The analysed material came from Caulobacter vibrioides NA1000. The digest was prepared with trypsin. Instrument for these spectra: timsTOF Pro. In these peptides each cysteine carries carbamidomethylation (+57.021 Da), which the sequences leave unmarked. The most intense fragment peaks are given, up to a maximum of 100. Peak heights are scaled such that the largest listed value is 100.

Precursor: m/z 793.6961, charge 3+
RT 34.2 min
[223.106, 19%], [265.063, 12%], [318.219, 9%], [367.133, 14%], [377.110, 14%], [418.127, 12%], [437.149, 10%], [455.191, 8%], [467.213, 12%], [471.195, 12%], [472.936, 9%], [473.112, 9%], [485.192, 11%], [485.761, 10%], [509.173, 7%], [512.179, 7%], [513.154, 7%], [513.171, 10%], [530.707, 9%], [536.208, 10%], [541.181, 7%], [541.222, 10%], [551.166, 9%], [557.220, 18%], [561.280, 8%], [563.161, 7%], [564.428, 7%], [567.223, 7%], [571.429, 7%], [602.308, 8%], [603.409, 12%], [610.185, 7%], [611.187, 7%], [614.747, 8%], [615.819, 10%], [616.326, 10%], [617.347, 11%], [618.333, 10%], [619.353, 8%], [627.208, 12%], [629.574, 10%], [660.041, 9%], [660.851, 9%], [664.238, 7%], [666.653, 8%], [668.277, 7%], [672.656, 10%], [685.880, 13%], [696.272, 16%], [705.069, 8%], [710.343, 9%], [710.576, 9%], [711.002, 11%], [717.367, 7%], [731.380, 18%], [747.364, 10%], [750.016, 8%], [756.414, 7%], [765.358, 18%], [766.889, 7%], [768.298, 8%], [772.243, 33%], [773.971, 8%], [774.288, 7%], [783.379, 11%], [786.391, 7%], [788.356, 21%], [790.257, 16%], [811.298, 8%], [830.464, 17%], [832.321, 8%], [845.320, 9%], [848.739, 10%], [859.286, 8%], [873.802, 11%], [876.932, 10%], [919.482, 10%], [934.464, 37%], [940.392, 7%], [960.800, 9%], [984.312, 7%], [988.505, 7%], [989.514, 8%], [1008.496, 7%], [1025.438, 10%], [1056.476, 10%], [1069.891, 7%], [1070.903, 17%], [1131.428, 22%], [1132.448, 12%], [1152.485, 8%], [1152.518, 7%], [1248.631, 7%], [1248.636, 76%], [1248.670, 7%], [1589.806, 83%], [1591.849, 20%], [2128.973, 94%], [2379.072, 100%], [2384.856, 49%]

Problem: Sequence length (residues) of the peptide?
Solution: Its length is 21 residues.

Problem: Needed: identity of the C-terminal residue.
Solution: The residue is lysine (K).

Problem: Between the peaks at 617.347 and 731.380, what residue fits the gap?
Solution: The separation is 114.033, consistent with asparagine (N) at residue mass 114.043.

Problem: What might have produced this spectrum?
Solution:
  SYDM[Oxidation]NYGVNAPYASVNYHIGK [99%]

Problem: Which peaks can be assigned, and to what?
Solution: {"p+": 2379.072, "y19+": 2128.973, "y15+": 1589.806, "y11+": 1248.636, "b10+": 1131.428, "a2+": 223.106, "y6+": 731.380, "y7+": 830.464, "b6+": 790.257, "internal DM[Oxidation]N": 377.110, "b5+": 627.208, "y5+": 617.347, "y11-H2O++ M+1": 616.326, "y19-NH3++": 1056.476, "b4+": 513.171, "y9-H2O++": 485.761, "y11-H2O++": 615.819, "y16++": 876.932, "y9+ M+1": 989.514, "y15-H2O++": 786.391, "y9+": 988.505, "y14++": 766.889, "b5-NH3+": 610.185, "y13++": 717.367}